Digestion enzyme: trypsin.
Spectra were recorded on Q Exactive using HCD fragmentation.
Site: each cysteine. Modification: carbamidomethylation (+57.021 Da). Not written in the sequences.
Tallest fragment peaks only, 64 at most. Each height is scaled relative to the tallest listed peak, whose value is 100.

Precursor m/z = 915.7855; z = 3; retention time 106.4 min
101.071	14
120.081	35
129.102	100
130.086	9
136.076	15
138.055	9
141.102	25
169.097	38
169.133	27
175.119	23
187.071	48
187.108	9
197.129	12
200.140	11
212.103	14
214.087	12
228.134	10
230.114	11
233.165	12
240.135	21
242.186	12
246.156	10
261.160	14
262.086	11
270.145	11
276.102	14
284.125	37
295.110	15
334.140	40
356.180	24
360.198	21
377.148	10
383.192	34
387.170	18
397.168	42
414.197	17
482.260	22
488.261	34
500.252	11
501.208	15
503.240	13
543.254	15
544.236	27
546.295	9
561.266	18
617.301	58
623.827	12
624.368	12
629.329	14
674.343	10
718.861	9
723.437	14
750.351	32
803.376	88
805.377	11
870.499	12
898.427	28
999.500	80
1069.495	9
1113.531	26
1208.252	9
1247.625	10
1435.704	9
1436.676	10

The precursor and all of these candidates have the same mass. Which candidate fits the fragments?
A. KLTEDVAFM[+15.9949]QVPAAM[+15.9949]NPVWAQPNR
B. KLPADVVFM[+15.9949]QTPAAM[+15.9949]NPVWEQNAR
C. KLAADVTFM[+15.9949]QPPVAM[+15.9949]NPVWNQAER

(B)
Match counts for b and y ions: 2 for A, 15 for B and 7 for C.

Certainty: firm
Annotation: 175.12 is y1; 246.16 is y2; 360.20 is y3; 488.26 is y4; 617.30 is y5; 803.38 is y6; 999.50 is y8; 500.25 is y8^2; 1113.53 is y9; 750.35 is y13^2; 242.19 is b2; 624.37 is b6; 723.44 is b7; 870.50 is b8; 623.83 is b11^2; 1435.70 is y13-64; 197.13 is b4-17^2; 240.14 is internal-PAA; 270.15 is internal-TPA; 284.13 is internal-PAD; 377.15 is internal-M[+15.9949]QT; 383.19 is internal-PADV; 387.17 is internal-PAAM[+15.9949]; 482.26 is internal-PADVV; 501.21 is internal-PAAM[+15.9949]N; 543.25 is internal-VWEQ; 629.33 is internal-PADVVF; 101.07 is imm. Q; 120.08 is imm. F